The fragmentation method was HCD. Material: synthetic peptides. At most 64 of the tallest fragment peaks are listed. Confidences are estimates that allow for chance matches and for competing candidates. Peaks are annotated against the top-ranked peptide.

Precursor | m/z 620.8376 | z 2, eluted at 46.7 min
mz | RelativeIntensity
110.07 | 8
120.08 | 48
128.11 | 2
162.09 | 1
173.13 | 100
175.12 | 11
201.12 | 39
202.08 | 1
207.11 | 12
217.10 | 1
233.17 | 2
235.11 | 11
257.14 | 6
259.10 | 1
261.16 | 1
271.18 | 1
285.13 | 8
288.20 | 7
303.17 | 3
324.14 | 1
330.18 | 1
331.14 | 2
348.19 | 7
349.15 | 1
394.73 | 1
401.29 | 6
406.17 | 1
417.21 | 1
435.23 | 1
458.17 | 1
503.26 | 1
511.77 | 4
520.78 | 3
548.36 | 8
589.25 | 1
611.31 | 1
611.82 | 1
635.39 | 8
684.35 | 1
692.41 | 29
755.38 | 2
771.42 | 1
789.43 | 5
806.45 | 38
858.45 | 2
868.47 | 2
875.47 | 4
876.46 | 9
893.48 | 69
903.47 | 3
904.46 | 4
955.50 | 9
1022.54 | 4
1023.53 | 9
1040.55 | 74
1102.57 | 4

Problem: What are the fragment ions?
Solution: [(120.08, "imm(F)"), (173.13, "a_2"), (175.12, "y_1"), (201.12, "b_2"), (202.08, "SN internal"), (207.11, "FS-CO internal"), (217.10, "FS-H2O internal"), (233.17, "IF-CO internal"), (235.11, "FS internal"), (259.10, "SNG internal"), (261.16, "IF internal"), (271.18, "y_2-NH3"), (288.20, "y_2"), (330.18, "b_3-H2O"), (348.19, "b_3"), (394.73, "y_7-H2O^2+"), (401.29, "y_3"), (406.17, "FSNG internal"), (417.21, "b_4-H2O"), (435.23, "b_4"), (511.77, "y_9-H2O^2+"), (520.78, "y_9^2+"), (548.36, "y_4"), (635.39, "y_5"), (692.41, "y_6"), (789.43, "y_7-NH3"), (806.45, "y_7"), (875.47, "y_8-H2O"), (876.46, "y_8-NH3"), (893.48, "y_8"), (1022.54, "y_9-H2O"), (1023.53, "y_9-NH3"), (1040.55, "y_9")]

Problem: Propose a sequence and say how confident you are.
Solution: SIFSNGSFIIR
Reliability: 99%
Other contenders: n/a

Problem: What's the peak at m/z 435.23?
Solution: m/z 435.23: b_4, the first 4 residues (SIFS), charge 1+.

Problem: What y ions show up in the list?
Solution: y1, y2, y3, y4, y5, y6, y7, y8 and y9.

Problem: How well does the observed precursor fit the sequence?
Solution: Calc. m/z 620.8379, error -0.4 ppm.